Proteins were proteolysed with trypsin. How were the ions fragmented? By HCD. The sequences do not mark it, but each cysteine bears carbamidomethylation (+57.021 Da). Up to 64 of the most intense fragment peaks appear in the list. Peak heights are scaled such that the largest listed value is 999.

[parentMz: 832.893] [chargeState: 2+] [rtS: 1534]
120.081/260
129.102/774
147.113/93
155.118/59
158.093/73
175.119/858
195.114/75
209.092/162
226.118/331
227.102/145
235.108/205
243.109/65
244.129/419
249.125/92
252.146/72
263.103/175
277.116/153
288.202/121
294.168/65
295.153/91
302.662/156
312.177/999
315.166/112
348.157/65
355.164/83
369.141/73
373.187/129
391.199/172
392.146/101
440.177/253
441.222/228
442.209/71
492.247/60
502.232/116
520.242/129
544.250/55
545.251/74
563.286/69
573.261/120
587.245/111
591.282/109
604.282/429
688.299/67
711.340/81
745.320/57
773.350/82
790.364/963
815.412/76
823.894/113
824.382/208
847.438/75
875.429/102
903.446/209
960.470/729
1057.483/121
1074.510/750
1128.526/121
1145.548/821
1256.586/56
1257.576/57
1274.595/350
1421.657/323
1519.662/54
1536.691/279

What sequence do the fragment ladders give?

From precursor m/z 832.893 and charge 2+, the neutral mass comes to 1663.771 Da.

y series, read from the C-terminus, beginning at water plus a proton (19.018):
y1 175.119: +156.101 = R
y2 312.177: +137.058 = H
y3 441.222: +129.045 = E
y4 604.282: +163.060 = Y
y5 790.364: +186.082 = W
y6 903.446: +113.082 = L/I
y7 960.470: +57.024 = G
y8 1074.510: +114.040 = N
y9 1145.548: +71.038 = A
y10 1274.595: +129.047 = E
y11 1421.657: +147.062 = F
y12 1536.691: +115.034 = D
Subtract the last y ion from the whole peptide (MH+): 128.09 = K

b series from the N-terminal end, starting value H+ (1.007):
b2 244.129: +243.122 = a gap that could be D + K, or R + S
b3 391.199: +147.070 = F
b4 520.242: +129.043 = E
b5 591.282: +71.040 = A
b? 875.429: +284.147 = a gap that could be F + H, or Q + R

Assigned peptide KDFEANGIWYEHR, theoretical mass 1663.774 Da. These steps cannot tell L from I.

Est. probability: 0.99
Peak labels:
120.081,imm F
158.093,y1-NH3
175.119,y1
226.118,b2-H2O
227.102,b2-NH3
235.108,internal DF-CO
243.109,internal ANG
244.129,b2
263.103,internal DF
294.168,y2-H2O
295.153,y2-NH3
312.177,y2
348.157,internal FEA
373.187,b3-H2O
391.199,b3
392.146,internal DFE
441.222,y3
492.247,a4
502.232,b4-H2O
520.242,b4
563.286,a5
573.261,b5-H2O
591.282,b5
604.282,y4
688.299,b6-NH3
711.340,y11^2
745.320,b7-NH3
773.350,y5-NH3
790.364,y5
823.894,precursor-H2O^2
824.382,precursor-NH3^2
847.438,a8
875.429,b8
903.446,y6
960.470,y7
1057.483,y8-NH3
1074.510,y8
1128.526,y9-NH3
1145.548,y9
1256.586,y10-H2O
1257.576,y10-NH3
1274.595,y10
1421.657,y11
1519.662,y12-NH3
1536.691,y12